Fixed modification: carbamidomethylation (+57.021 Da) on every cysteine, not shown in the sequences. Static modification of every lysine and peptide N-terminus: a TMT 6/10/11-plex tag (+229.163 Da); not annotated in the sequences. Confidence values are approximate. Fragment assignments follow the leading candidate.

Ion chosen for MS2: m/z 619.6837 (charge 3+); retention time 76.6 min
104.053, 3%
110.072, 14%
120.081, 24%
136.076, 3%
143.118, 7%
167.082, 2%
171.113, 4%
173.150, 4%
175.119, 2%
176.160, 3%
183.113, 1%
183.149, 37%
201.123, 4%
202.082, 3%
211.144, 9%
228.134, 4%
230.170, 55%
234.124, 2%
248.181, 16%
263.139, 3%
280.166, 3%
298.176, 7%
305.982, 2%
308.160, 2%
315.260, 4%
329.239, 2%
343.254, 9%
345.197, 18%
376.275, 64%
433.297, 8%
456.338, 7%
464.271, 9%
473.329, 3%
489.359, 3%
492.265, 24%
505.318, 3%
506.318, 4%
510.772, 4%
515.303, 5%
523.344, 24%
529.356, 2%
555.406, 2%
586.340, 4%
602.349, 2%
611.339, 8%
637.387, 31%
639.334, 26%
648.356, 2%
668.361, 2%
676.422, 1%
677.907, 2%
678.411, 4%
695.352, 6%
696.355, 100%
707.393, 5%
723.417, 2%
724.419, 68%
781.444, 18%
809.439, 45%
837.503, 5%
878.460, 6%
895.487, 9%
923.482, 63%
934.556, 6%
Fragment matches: 120.081 is immonium F; 143.118 is internal GI-28; 171.113 is internal GI; 183.113 is internal IS-18; 183.149 is internal PI-28; 201.123 is internal IS; 202.082 is internal SN; 211.144 is internal PI; 228.134 is internal IN; 230.170 is whole tag; 280.166 is internal PIS-18; 298.176 is internal PIS; 345.197 is b1; 376.275 is y1; 464.271 is a2; 492.265 is b2; 506.318 is y2-17; 523.344 is y2; 611.339 is a3; 637.387 is y3; 639.334 is b3; 668.361 is a4; 696.355 is b4; 707.393 is y4-17; 724.419 is y4; 781.444 is a5; 809.439 is b5; 837.503 is y5; 895.487 is a6; 923.482 is b6; 934.556 is y6
Best hit: DFFGINPISNFK
Confidence in the match: 99%
Could also be: nothing close
Modified residues: only the fixed ones; Formula: C83[13C]8H135N17[15N]2O22; Error: +2.9 ppm; Cleavages seen: 11 of 11; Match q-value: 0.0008; From protein: Sarcalumenin (Srl, Q7TQ48); Protein's organism: Mus musculus

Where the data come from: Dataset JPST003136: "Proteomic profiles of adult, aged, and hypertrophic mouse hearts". Sample species: Mus musculus. Recorded for this sample: strain: C57BL/6J; material: heart left ventricle. Proteins were subjected to digestion with trypsin. Instrument used: Q Exactive. Fragmentation used: HCD.